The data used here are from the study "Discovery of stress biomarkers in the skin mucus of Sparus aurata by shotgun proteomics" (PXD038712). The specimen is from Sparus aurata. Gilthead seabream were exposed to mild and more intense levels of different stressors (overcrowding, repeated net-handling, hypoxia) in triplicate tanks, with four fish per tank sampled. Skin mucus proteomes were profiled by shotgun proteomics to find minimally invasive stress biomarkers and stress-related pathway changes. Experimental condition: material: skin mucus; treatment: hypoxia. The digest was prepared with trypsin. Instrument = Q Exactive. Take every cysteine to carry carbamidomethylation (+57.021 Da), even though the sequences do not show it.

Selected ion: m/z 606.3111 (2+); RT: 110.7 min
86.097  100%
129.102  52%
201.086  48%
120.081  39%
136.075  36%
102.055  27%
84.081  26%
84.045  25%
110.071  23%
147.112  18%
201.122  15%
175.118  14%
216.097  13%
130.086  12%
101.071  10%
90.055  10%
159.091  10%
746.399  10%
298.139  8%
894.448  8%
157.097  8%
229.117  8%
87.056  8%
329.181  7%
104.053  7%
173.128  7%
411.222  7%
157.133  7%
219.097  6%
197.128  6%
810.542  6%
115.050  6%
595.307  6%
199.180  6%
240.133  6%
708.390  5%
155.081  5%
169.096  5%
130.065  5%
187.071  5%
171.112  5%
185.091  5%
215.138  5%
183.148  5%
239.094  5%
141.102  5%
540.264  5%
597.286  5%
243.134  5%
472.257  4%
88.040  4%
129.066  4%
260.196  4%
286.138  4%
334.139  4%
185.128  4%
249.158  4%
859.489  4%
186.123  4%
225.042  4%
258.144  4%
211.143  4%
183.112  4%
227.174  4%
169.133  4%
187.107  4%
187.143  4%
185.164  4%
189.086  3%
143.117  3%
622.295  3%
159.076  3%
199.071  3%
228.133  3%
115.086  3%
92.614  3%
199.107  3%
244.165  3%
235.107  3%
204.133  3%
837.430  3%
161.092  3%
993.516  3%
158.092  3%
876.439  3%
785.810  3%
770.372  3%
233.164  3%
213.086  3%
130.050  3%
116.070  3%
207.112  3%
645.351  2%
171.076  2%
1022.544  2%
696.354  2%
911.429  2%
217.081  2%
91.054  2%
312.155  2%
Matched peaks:
90.06 y1 +A
219.10 y2 +E
185.09 b2 +SP
595.31 b6
708.39 b7 +L
837.43 b8 +E
894.45 b9 +G
993.52 b10 +V
201.09 y2-18
876.44 b9-18
157.10 a2
286.14 internal EGV
298.14 internal PAE
411.22 internal LPAE
540.26 internal PAELE
597.29 internal PAELEG
84.05 imm. E-18
86.10 imm. L/I
102.06 imm. E
Putative IDs:
#1 SPLPAELEGVEA (0.99)
PTMs: none | Theoretical neutral mass: 1210.6081 Da | Mass error: -0.4 ppm | Share of listed intensity explained: 34% | Bonds covered: 7 of 11 | From protein: Zinc finger protein 706 (znf706, A0A671TPC3) | Protein positions: 65-76 | Order taken from the database: S1-P2, L3-E6